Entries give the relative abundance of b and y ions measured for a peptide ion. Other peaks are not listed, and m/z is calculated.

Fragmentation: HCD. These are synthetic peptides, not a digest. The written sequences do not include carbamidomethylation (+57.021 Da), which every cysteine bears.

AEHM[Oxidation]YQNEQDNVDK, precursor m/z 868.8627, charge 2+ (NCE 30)
	147.113 (29) "y1"
	262.140 (63) "y2"
	338.146 (82) "b3"
	361.208 (16) "y3"
	475.251 (34) "y4"
	485.181 (47) "b4"
	590.278 (18) "y5"
	648.245 (24) "b5"
	700.293 (5) "y11²⁺"
	718.337 (8) "y6"
	768.823 (100) "y12²⁺"
	776.303 (18) "b6"
	847.379 (11) "y7"
	890.346 (11) "b7"
	961.422 (32) "y8"
	1019.389 (13) "b8"
	1089.481 (21) "y9"
	1147.447 (5) "b9"
	1252.544 (63) "y10"
	1262.474 (13) "b10"
	1376.517 (5) "b11"
	1399.579 (24) "y11"

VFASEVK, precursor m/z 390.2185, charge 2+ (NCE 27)
	147.113 (25) "y1"
	246.181 (26) "y2"
	247.144 (20) "b2"
	318.181 (2) "b3"
	340.684 (5) "y6²⁺"
	375.224 (7) "y3"
	462.256 (18) "y4"
	533.293 (100) "y5"
	680.361 (57) "y6"

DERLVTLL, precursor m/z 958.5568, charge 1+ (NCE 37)
	245.077 (57) "b2"
	245.186 (7) "y2"
	401.178 (51) "b3"
	514.262 (13) "b4"
	613.330 (10) "b5"
	714.378 (6) "b6"
	714.487 (24) "y6"
	827.462 (9) "b7"
	843.530 (100) "y7"

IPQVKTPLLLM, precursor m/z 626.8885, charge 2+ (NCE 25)
	150.058 (11) "y1"
	211.144 (11) "b2"
	263.142 (41) "y2"
	438.271 (6) "b4"
	439.279 (14) "b8²⁺"
	495.821 (69) "b9²⁺"
	552.363 (85) "b10²⁺"
	570.346 (100) "y10²⁺"
	586.363 (5) "y5"
	667.414 (6) "b6"
	815.506 (9) "y7"
	877.551 (20) "b8"
	914.574 (12) "y8"
	990.635 (63) "b9"
	1042.633 (17) "y9"
	1103.719 (9) "b10"

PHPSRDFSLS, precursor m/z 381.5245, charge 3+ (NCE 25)
	106.050 (70) "y1"
	110.071 (7) "imm(H)"
	219.134 (3) "y2"
	235.119 (100) "b2"
	345.670 (6) "b6²⁺"
	419.204 (11) "b4"
	462.720 (71) "b8²⁺"
	519.262 (19) "b9²⁺"
	575.305 (1) "b5"
	690.332 (42) "b6"
	837.400 (2) "b7"
	924.432 (15) "b8"

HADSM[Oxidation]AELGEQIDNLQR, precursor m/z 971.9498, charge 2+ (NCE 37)
	175.119 (26) "y1"
	209.103 (100) "b2"
	303.178 (7) "y2"
	324.130 (29) "b3"
	411.162 (13) "b4"
	416.262 (9) "y3"
	530.305 (89) "y4"
	558.198 (7) "b5"
	629.235 (4) "b6"
	645.331 (16) "y5"
	758.277 (10) "b7"
	758.416 (10) "y6"
	871.361 (4) "b8"
	886.474 (20) "y7"
	928.383 (2) "b9"
	1015.517 (8) "y8"
	1057.426 (2) "b10"
	1072.538 (48) "y9"
	1185.622 (35) "y10"
	1314.665 (18) "y11"
	1385.702 (21) "y12"
	1619.769 (2) "y14"
	1805.833 (1) "y16"

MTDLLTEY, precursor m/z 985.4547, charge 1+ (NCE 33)
	182.081 (2) "y1"
	233.095 (14) "b2"
	311.124 (3) "y2"
	348.122 (100) "b3"
	412.171 (4) "y3"
	461.206 (34) "b4"
	525.255 (1) "y4"
	574.291 (6) "b5"
	675.338 (4) "b6"
	804.381 (1) "b7"

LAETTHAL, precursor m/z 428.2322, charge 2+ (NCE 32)
	132.102 (23) "y1"
	185.128 (88) "b2"
	203.139 (9) "y2"
	314.171 (5) "b3"
	327.166 (5) "b6²⁺"
	340.198 (100) "y3"
	362.685 (6) "b7²⁺"
	441.246 (19) "y4"
	542.293 (42) "y5"
	653.325 (40) "b6"
	671.336 (61) "y6"
	724.362 (14) "b7"
	742.373 (92) "y7"

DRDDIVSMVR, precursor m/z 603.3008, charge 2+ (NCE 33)
	175.119 (36) "y1"
	272.135 (5) "b2"
	274.187 (3) "y2"
	387.162 (9) "b3"
	401.190 (2) "b7²⁺"
	492.260 (10) "y4"
	502.189 (20) "b4"
	545.787 (100) "y9²⁺"
	591.328 (13) "y5"
	615.273 (5) "b5"
	704.412 (28) "y6"
	801.374 (9) "b7"
	819.439 (10) "y7"
	932.414 (12) "b8"
	934.466 (17) "y8"
	1031.483 (10) "b9"

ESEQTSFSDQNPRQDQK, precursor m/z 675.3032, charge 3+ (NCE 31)
	147.113 (18) "y1"
	217.082 (15) "b2"
	275.171 (48) "y2"
	346.124 (5) "b3"
	386.209 (4) "y6²⁺"
	390.198 (5) "y3"
	443.230 (4) "y7²⁺"
	474.183 (3) "b4"
	507.260 (25) "y8²⁺"
	518.257 (4) "y4"
	564.773 (14) "y9²⁺"
	608.289 (79) "y10²⁺"
	674.358 (4) "y5"
	681.823 (66) "y11²⁺"
	725.339 (100) "y12²⁺"
	771.411 (48) "y6"
	775.863 (97) "y13²⁺"
	839.893 (16) "y14²⁺"
	885.454 (17) "y7"
	904.414 (9) "y15²⁺"
	947.930 (4) "y16²⁺"
	1013.512 (15) "y8"
	1128.539 (11) "y9"
	1215.571 (19) "y10"
	1362.640 (5) "y11"
	1449.672 (4) "y12"

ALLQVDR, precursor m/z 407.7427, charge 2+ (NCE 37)
	175.119 (100) "y1"
	185.128 (41) "b2"
	290.146 (15) "y2"
	298.213 (2) "b3"
	389.214 (46) "y3"
	517.273 (61) "y4"
	630.357 (68) "y5"
	743.441 (3) "y6"

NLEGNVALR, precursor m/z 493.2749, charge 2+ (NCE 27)
	175.119 (4) "y1"
	228.134 (31) "b2"
	288.203 (3) "y2"
	357.177 (11) "b3"
	359.240 (10) "y3"
	436.253 (4) "y8²⁺"
	458.309 (5) "y4"
	572.352 (5) "y5"
	629.373 (55) "y6"
	758.416 (100) "y7"
	871.500 (2) "y8"

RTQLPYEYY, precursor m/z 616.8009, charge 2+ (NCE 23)
	182.081 (35) "y1"
	298.679 (4) "b5²⁺"
	345.145 (42) "y2"
	380.211 (2) "b6²⁺"
	386.215 (3) "b3"
	444.732 (16) "b7²⁺"
	474.187 (2) "y3"
	499.299 (36) "b4"
	526.264 (17) "b8²⁺"
	596.352 (2) "b5"
	734.303 (18) "y5"
	759.415 (17) "b6"
	847.387 (2) "y6"
	888.457 (100) "b7"
	1051.521 (44) "b8"